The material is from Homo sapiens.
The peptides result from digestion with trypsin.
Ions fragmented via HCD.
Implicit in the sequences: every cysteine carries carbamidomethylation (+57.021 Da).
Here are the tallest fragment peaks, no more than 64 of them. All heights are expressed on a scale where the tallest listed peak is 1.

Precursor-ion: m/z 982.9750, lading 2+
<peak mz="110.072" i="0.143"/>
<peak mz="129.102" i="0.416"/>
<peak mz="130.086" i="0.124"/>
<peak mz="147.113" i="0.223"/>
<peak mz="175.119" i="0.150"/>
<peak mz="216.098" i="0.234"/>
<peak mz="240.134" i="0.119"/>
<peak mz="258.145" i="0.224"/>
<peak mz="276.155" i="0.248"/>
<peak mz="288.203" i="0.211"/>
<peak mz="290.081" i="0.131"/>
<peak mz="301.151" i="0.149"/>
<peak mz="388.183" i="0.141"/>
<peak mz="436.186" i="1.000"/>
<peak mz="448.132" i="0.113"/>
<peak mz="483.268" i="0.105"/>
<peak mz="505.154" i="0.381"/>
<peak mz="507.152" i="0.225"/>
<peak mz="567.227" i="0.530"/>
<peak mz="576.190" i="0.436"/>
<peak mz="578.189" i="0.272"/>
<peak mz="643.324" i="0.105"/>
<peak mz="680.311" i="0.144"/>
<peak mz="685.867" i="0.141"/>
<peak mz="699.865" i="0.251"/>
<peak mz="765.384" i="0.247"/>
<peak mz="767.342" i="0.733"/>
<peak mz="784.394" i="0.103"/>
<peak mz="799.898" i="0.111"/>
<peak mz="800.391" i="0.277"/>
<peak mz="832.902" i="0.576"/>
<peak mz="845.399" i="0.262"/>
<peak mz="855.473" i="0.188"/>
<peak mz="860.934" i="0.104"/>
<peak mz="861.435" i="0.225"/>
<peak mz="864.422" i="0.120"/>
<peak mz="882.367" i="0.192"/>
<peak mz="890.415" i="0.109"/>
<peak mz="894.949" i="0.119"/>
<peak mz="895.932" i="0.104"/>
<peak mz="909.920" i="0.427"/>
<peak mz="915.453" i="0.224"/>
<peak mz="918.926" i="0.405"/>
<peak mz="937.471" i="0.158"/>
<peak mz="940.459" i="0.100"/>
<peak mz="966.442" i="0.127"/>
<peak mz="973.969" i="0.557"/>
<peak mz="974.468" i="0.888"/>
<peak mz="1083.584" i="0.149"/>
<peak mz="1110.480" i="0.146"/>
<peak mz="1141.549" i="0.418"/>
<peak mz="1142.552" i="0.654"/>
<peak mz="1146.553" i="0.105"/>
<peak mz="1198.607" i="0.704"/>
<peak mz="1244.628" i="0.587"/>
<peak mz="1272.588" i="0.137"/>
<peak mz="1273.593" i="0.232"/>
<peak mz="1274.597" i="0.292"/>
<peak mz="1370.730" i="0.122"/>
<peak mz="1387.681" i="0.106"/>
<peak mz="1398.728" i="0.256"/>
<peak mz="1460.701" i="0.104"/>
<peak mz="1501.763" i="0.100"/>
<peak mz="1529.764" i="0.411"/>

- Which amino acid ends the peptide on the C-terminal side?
  Lysine, K.

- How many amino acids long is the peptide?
  Its length is 17 residues.

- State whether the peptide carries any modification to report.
  No reportable modification.

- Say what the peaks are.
  y(1) +K = 147.113, y(2) +E = 276.155, y(3) +C = 436.186, y(4) +M = 567.227, y(5) +L = 680.311, y(6) +S = 767.342, y(7) +D = 882.367, y(9) +EV = 1110.480, y(14)^2 = 832.902, y(15)^2 +D = 890.415, y(16)^2 +G = 918.926, b(3) +KGD = 301.151, b(8) = 855.473, b(10) +EV = 1083.584, b(11) +D = 1198.607, b(12)^2 +S = 643.324, b(13) +L = 1398.728, b(13)^2 = 699.865, b(14) +M = 1529.764, b(14)^2 = 765.384, b(15)^2 +C = 845.399, b(16)^2 +E = 909.920, y(1)-H2O = 129.102, y(1)-NH3 = 130.086, y(2)-H2O = 258.145, a(13) = 1370.730, a(14) = 1501.763, precursor-H2O^2 = 973.969, precursor-NH3^2 = 974.468, internal CE = 290.081

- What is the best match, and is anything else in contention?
  KGDIVARDEVDSLMCEK
Conf.: 99%

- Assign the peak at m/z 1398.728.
  Identity of m/z 1398.728: b(13) - the first 13 residues (KGDIVARDEVDSL), charge 1+.

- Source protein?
  Serine/threonine-protein kinase N2 (PKN2, Q16513), residues 690 to 706.

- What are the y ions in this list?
  y1, y2, y3, y4, y5, y6, y7, y9, y14, y15 and y16.

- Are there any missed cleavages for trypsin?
  Uncut after K1 and R7; total 2.